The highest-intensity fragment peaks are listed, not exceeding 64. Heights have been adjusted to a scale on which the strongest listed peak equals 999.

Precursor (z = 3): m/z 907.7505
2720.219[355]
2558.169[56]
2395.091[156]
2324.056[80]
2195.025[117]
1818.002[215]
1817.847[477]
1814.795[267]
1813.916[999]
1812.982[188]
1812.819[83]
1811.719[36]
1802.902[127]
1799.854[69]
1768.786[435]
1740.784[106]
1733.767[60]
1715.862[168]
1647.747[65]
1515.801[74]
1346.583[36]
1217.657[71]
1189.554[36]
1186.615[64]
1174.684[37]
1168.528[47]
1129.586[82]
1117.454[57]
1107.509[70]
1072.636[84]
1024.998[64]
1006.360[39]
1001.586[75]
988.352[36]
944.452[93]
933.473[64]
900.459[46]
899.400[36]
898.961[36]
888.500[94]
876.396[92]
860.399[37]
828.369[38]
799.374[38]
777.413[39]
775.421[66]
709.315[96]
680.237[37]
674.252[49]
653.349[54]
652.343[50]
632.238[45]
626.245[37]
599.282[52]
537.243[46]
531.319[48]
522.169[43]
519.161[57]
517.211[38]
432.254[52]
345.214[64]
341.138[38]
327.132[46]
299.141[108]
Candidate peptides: {"YYAEM(+15.99)C(+71.04)ASPDQSDTALLEEELKK": "99%"}
Mods: oxidation on M5 and propionamide on C6
Formula: C116H181N27O44S2
Monoisotopic mass: 2720.2197 Da
Mass error: +3.7 ppm
Share of listed intensity explained: 21%
Bond coverage: 11 of 22
Protein: Glucose 1,6-bisphosphate synthase (PGM2L1, Q6PCE3)
Protein positions: 578-600
Organism: Homo sapiens
Precursor neutral mass: 2720.230 Da
Fragment ions: y6 775.421, y7 888.500, y8 1001.586, y9 1072.636, y15 1715.862, y16 1802.902, y19 2195.025, y20 2324.056, y21 2395.091, y22 2558.169, b2 327.132, b5 674.252, b8 1006.360, y21-NH3²⁺ 1189.554, b8-H2O 988.352, a2 299.141, internal AEM(+15.99)C(+71.04) 522.169

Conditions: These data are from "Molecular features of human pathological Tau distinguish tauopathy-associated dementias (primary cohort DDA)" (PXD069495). The sample material stems from Homo sapiens. Sample details: material: cerebral cortex; clinical group: chronic traumatic encephalopathy; extract: sarkosyl-insoluble fraction. Proteolysis was carried out with trypsin. Run on timsTOF Pro.